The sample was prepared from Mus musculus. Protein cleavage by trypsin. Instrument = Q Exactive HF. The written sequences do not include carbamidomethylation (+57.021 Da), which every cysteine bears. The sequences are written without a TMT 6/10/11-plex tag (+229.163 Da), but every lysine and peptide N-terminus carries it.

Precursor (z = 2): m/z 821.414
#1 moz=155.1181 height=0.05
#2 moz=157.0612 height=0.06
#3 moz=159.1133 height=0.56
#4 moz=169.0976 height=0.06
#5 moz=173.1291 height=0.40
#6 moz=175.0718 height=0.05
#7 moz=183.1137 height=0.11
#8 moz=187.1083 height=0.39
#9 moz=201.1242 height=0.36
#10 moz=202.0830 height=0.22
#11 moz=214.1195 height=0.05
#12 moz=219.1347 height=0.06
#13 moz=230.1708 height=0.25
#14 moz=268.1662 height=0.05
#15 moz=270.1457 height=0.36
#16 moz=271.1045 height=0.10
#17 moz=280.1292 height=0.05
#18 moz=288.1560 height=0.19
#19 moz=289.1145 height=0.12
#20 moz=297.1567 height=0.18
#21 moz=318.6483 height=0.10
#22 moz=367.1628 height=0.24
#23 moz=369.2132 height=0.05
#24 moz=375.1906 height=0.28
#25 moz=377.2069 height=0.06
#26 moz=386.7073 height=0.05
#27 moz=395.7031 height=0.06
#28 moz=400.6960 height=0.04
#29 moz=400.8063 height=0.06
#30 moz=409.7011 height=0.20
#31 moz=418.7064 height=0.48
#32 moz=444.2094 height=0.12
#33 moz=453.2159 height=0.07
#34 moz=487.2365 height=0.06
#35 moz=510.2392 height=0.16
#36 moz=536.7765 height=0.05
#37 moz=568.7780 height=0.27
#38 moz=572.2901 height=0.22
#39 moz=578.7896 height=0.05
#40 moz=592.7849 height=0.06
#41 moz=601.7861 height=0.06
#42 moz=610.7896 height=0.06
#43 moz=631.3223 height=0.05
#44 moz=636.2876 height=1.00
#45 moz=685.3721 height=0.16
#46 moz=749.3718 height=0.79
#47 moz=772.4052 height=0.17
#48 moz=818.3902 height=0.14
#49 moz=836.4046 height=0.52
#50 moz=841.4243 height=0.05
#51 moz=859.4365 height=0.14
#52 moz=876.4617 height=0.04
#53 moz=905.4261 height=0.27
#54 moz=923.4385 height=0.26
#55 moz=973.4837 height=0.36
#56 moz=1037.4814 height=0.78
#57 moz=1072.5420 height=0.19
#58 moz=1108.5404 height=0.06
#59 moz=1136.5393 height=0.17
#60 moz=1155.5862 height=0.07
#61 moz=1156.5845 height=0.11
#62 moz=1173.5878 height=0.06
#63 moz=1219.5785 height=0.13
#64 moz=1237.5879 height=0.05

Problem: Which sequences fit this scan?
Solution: M(+15.99)SGDLSSNVTVSVT
Confidence in the match: 99%
Alternative assignments: none

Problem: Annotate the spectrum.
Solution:
  201.12 y2-H2O
  219.13 y2
  230.17 intact tag
  271.10 internal SSN-H2O
  288.16 y3-H2O
  289.11 internal SSN
  377.21 b1
  572.29 b4-CH4SO
  636.29 b4
  685.37 b5-CH4SO
  749.37 b5
  772.41 b6-CH4SO
  818.39 b6-H2O
  836.40 b6
  859.44 b7-CH4SO
  905.43 b7-H2O
  923.44 b7
  973.48 b8-CH4SO
  1037.48 b8
  1136.54 b9
  1219.58 b10-H2O
  1237.59 b10